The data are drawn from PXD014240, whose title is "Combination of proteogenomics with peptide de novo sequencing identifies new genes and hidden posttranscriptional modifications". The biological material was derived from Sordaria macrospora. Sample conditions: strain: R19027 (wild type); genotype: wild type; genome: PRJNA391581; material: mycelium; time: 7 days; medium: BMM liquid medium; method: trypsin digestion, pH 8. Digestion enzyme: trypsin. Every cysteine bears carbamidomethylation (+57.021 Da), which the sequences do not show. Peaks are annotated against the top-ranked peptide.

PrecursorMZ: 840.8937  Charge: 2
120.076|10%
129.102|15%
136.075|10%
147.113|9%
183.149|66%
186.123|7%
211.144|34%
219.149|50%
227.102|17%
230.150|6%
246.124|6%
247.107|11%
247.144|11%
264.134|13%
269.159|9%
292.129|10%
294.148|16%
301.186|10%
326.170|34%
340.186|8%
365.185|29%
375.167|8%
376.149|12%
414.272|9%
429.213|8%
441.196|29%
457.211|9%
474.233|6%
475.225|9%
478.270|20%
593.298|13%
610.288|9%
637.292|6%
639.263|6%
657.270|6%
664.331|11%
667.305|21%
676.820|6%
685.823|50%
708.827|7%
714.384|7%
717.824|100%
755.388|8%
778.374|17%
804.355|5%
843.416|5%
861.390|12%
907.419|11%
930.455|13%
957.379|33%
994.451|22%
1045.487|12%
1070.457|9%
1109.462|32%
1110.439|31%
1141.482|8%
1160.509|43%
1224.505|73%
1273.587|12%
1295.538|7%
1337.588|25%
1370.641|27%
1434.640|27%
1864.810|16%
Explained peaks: y1-H2O = 129.102 | y1 = 147.113 | a2 = 219.149 | y2-CH4SO = 230.150 | b2 = 247.144 | y2 = 294.148 | y3-CH4SO = 301.186 | int PLD = 326.170 | y3 = 365.185 | y4-CH4SO = 414.272 | int PLDD = 441.196 | y4 = 478.270 | y5 = 593.298 | int PLDDSE = 657.270 | y6 = 664.331 | y13-CH4SO++ = 685.823 | y13++ = 717.824 | y7 = 778.374 | y8-CH4SO = 843.416 | y8 = 907.419 | y9-CH4SO = 930.455 | y9 = 994.451 | y11-CH4SO = 1160.509 | y11 = 1224.505 | y12-CH4SO = 1273.587 | y12 = 1337.588 | y13-CH4SO = 1370.641 | y13 = 1434.640
Proposed peptide: FVPLDDSENADIAM(ox)K [confident, 99%]
Calculated monoisotopic mass: 1679.7713 Da
Error: +0.9 ppm
Matched intensity: 59%
Backbone bonds with an ion: 12 of 14
Residues whose order the peaks leave open: F1-V2